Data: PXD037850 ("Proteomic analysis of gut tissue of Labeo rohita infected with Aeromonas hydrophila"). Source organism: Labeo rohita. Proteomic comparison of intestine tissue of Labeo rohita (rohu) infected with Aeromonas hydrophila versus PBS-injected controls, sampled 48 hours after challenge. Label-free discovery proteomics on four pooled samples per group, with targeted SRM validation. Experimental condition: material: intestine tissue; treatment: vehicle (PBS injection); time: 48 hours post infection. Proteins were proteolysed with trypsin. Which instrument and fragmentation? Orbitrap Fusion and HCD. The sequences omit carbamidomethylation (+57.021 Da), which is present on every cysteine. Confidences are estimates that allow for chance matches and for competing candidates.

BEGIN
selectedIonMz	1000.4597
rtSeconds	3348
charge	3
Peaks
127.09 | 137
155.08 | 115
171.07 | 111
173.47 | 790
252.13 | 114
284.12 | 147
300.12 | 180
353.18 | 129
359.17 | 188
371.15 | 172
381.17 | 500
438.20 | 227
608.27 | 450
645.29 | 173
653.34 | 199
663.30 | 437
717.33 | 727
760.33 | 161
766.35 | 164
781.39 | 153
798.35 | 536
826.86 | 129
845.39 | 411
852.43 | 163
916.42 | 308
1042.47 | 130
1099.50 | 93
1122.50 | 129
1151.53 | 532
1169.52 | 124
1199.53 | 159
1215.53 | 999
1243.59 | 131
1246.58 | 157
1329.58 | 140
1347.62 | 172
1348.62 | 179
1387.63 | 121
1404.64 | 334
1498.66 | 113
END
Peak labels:
m/z 127.09: a2
m/z 155.08: b2
m/z 171.07: int. P[+15.9949]G
m/z 252.13: b3
m/z 284.12: int. PGE
m/z 300.12: int. GEP[+15.9949]
m/z 353.18: int. TGPP
m/z 359.17: y7++
m/z 371.15: int. P[+15.9949]GEA
m/z 381.17: int. PPGE
m/z 608.27: y13++
m/z 645.29: b8-H2O
m/z 653.34: y7-CH4SO
m/z 663.30: b8
m/z 717.33: y7
m/z 766.35: y17-CH4SO++
m/z 781.39: y9-CH4SO
m/z 798.35: y17++
m/z 826.86: y18++
m/z 845.39: y9
m/z 852.43: y10-CH4SO
m/z 916.42: y10
m/z 1042.47: b12
m/z 1099.50: b13
m/z 1151.53: y13-CH4SO
m/z 1215.53: y13
m/z 1246.58: b14
m/z 1347.62: b15
m/z 1348.62: b15 isotope
m/z 1404.64: b16
m/z 1498.66: y16
Top candidate: GPPGPP[+15.9949]GSPGPQGFTGPPGEP[+15.9949]GEAGAP[+15.9949]GAM[+15.9949]GPR - very weak; else GPP[+15.9949]GPPGSPGPQGFTGPPGEP[+15.9949]GEAGAP[+15.9949]GAM[+15.9949]GPR - very weak
Precursor neutral mass: 2998.357 Da